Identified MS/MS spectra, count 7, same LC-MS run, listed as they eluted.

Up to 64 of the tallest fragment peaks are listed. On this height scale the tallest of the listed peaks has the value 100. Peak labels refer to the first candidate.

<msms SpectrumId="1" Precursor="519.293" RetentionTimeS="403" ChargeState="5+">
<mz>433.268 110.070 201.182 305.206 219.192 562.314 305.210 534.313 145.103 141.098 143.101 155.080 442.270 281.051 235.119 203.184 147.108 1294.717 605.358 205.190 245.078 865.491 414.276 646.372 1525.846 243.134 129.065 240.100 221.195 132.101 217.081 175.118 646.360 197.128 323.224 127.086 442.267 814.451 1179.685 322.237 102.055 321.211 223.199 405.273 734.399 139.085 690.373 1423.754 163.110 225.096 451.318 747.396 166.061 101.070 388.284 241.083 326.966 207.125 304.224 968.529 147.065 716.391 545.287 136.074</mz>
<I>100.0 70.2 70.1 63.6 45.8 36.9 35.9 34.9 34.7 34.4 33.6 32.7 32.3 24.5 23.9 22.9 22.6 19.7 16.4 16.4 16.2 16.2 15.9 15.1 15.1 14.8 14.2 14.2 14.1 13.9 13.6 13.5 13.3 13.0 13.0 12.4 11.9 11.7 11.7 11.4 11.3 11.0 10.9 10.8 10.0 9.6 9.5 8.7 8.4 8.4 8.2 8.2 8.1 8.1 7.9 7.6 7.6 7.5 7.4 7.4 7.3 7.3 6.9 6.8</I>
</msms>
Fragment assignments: 110.070 is imm(H), 136.074 is imm(Y), 175.118 is y1, 305.210 is intact tag, 414.276 is a1, 442.270 is b1, 646.360 is b3, 646.372 is y8^2, 814.451 is b5, 968.529 is b7, 1525.846 is y10
Possible sequences:
- [iTRAQ8plex]-HFGPAPGVPHSHTK[iTRAQ8plex]PYVR, 90%
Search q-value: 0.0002 | Observed mass: 2591.429 Da | Order not fixed by the main ion series: F2-G3, P4-A5, P6-G7, P9-H10, S11-V17
Probably mixed in: [iTRAQ8plex]-QEQGK[iTRAQ8plex]DEL, charge 3, m/z 518.96; its peaks: 132.101 is y1, 562.314 is b2, 690.373 is b3, 747.396 is b4, 865.491 is y5, 1179.685 is b5, 1294.717 is b6, 1423.754 is b7

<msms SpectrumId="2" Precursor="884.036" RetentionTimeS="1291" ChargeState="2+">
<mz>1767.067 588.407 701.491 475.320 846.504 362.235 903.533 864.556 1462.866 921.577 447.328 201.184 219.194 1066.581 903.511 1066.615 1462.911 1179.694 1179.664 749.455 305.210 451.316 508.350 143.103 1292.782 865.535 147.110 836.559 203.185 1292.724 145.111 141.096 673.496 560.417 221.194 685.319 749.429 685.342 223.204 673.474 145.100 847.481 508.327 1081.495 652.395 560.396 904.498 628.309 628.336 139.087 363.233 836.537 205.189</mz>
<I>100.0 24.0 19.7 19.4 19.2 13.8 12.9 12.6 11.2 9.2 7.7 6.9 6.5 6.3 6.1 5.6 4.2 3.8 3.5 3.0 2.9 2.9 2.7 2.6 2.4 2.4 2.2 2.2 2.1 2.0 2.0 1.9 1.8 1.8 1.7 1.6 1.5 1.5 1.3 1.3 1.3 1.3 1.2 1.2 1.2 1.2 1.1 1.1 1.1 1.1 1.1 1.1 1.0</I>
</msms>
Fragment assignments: 362.235 is b1, 447.328 is a2, 451.316 is y1, 475.320 is b2, 560.417 is a3, 588.407 is b3, 652.395 is y4, 673.496 is a4, 701.491 is b4, 749.455 is y5, 836.559 is a5, 846.504 is y6, 864.556 is b5, 903.511 is y7, 921.577 is b6, 1066.581 is y8, 1179.664 is y9, 1767.067 is prec
Possible sequences:
- [iTRAQ8plex]-GILLYGPPGSGK[iTRAQ8plex], 99%
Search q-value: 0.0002 | Observed mass: 1766.057 Da | Order not fixed by the main ion series: G9-G11

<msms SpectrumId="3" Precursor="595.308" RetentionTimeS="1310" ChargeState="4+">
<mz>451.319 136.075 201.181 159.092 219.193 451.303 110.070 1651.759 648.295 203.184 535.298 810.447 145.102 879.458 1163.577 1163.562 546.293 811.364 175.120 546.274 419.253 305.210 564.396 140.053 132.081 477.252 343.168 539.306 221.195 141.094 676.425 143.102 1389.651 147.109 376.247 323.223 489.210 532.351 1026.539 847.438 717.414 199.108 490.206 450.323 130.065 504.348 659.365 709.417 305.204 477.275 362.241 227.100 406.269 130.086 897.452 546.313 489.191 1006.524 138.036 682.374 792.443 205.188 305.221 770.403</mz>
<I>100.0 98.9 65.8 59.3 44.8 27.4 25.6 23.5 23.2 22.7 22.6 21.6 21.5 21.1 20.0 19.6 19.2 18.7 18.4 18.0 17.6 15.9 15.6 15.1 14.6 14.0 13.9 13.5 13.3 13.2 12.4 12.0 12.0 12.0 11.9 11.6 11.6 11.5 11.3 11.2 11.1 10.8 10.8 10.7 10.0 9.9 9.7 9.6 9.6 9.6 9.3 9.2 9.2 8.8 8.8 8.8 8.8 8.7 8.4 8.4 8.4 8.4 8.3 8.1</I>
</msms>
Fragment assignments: 110.070 is imm(H), 136.075 is imm(Y), 305.210 is intact tag, 451.319 is y1, 535.298 is b2, 564.396 is y2, 682.374 is b3, 879.458 is b5-18, 897.452 is b5, 1163.562 is b7, 1389.651 is b9, 1651.759 is b11
Possible sequences:
- [iTRAQ8plex]-TEFQSHEPEFDYLK[iTRAQ8plex], 99%
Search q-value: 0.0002 | Observed mass: 2377.203 Da | Order not fixed by the main ion series: T1-E2, Q4-S5, H6-E7, P8-E9, F10-D11

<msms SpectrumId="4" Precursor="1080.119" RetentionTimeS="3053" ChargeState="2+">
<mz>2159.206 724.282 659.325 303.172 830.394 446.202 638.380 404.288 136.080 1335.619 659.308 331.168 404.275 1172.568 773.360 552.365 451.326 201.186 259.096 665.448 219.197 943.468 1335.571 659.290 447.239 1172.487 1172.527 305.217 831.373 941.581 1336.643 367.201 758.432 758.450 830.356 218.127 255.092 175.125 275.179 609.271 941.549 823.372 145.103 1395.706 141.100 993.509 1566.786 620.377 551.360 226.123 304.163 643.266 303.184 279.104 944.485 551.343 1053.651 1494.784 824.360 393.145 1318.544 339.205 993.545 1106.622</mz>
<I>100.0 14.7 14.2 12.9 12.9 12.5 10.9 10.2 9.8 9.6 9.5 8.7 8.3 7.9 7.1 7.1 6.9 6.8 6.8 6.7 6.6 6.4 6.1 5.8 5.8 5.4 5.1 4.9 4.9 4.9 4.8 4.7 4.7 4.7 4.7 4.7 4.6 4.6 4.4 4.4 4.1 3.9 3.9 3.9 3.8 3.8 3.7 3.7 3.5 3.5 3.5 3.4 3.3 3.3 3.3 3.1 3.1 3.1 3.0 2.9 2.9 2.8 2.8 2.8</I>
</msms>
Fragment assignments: 404.275 is b1, 451.326 is y1, 551.343 is b2, 552.365 is y2, 620.377 is b3-18, 638.380 is b3, 665.448 is y3, 993.509 is b6, 1106.622 is b7, 1395.706 is b10, 1494.784 is b11, 2159.206 is prec
Possible sequences:
- [iTRAQ8plex]-VFSPEEISAMVLTK[iTRAQ8plex], 90%
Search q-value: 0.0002 | Observed mass: 2158.223 Da | Order not fixed by the main ion series: P4-E6, S8-M10

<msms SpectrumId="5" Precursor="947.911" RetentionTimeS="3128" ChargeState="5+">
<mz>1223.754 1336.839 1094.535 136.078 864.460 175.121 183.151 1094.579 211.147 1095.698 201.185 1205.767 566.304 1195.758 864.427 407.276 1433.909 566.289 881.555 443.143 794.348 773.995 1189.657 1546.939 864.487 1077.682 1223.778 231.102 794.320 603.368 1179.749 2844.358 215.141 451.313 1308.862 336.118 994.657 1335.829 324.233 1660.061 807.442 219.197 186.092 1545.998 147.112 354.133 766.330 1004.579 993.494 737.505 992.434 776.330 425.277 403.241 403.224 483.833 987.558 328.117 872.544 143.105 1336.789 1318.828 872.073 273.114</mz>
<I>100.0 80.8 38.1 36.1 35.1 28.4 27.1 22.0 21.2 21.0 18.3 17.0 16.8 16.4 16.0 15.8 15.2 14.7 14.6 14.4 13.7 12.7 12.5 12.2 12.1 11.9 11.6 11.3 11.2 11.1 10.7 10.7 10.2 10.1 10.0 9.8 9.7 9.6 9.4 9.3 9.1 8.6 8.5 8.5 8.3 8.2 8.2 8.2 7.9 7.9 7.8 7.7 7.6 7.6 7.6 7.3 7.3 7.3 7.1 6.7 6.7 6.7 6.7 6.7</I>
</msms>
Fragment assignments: 136.078 is imm(Y), 175.121 is y1, 273.114 is y2-17, 403.224 is y3, 425.277 is internal PILT, 566.289 is y4, 603.368 is b6-18^2, 737.505 is b1, 773.995 is b9^2, 807.442 is y6, 864.460 is y7, 872.544 is b11-17^2, 881.555 is b3, 993.494 is y8, 994.657 is b4, 1077.682 is b5-18, 1094.535 is y9, 1095.698 is b5, 1195.758 is a6, 1205.767 is b6-18, 1223.754 is b6, 1318.828 is b7-18, 1336.839 is b7, 1433.909 is b8, 1660.061 is b10, 2844.358 is y25
Possible sequences:
- [iTRAQ8plex]-K[iTRAQ8plex]GSITQIPILTMPNDDITHPTPDLTGYITEGQIYIDR, 90%
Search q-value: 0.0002 | Observed mass: 4734.519 Da | Order not fixed by the main ion series: G2-S3, T11-M12, P13-I28, Q32-I33, I35-D36

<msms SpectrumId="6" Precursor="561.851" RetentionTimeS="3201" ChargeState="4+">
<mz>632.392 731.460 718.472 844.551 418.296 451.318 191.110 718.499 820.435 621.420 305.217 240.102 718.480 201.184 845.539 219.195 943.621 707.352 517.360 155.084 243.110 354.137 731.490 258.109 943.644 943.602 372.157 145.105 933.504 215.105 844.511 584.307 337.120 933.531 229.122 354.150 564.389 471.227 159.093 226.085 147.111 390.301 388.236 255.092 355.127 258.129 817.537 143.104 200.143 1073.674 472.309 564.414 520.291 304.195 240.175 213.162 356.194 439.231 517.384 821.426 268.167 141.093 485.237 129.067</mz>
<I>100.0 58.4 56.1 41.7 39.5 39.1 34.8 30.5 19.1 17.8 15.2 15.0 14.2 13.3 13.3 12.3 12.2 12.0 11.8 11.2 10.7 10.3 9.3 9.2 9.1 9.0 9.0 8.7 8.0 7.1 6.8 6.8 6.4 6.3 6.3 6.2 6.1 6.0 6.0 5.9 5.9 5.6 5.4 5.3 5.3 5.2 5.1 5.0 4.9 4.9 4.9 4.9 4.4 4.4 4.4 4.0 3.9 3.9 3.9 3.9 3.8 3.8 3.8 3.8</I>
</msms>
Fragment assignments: 213.162 is internal VL, 243.110 is internal QN, 258.109 is internal EQ, 268.167 is internal PGI, 356.194 is internal QNI, 390.301 is a1, 418.296 is b1, 451.318 is y1, 485.237 is internal EQNI, 517.360 is b2, 621.420 is y3, 632.392 is b3, 718.480 is y4, 731.460 is b4, 817.537 is y5, 844.551 is b5, 943.621 is b6
Possible sequences:
- [iTRAQ8plex]-IVDVLVEQNIVPGIK[iTRAQ8plex], 99%
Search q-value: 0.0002 | Observed mass: 2243.375 Da | Order not fixed by the main ion series: E7-I10, G13-I14

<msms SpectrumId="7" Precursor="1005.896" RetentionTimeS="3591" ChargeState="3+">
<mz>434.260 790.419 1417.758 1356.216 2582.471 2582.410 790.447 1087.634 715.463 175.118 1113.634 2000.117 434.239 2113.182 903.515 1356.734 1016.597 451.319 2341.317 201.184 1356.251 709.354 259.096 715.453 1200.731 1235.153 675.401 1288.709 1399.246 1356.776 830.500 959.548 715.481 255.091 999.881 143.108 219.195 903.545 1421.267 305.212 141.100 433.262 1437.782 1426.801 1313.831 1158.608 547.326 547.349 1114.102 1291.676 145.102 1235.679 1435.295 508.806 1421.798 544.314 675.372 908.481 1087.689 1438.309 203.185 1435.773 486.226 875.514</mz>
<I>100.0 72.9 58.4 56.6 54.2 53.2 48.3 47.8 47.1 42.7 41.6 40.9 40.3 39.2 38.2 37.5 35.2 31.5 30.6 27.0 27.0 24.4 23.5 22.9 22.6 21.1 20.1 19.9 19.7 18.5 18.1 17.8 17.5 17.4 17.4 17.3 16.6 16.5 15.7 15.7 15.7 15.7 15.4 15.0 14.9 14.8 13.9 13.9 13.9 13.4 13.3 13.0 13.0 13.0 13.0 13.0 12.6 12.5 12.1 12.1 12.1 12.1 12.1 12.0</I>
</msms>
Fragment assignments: 175.118 is y1, 259.096 is internal EE, 305.212 is intact tag, 434.260 is b1, 547.349 is b2, 675.401 is b3, 709.354 is y12^2, 715.453 is y6, 790.419 is b4, 830.500 is y7, 875.514 is a5, 903.515 is b5, 908.481 is y16^2, 999.881 is prec-18^3, 1016.597 is b6, 1087.634 is b7, 1113.634 is y20^2, 1200.731 is b8, 1235.153 is y22^2, 1288.709 is y11, 1421.267 is b23^2, 2113.182 is y19, 2582.410 is y23
Possible sequences:
- [iTRAQ8plex]-ELQDIIAILGLDELSEEDRLTVAR, 99%
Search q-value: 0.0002 | Observed mass: 3014.666 Da | Order not fixed by the main ion series: L9-D12, L14-E17, R19-A23

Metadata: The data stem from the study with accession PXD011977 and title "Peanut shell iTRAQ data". The sample derives from Arachis hypogaea. Sample conditions: run type: fraction series; material: shell; extract: high-pH reversed-phase peptide fraction; itraq channels: mixed treatment conditions. For digestion, trypsin was used. These spectra were measured on TripleTOF 5600.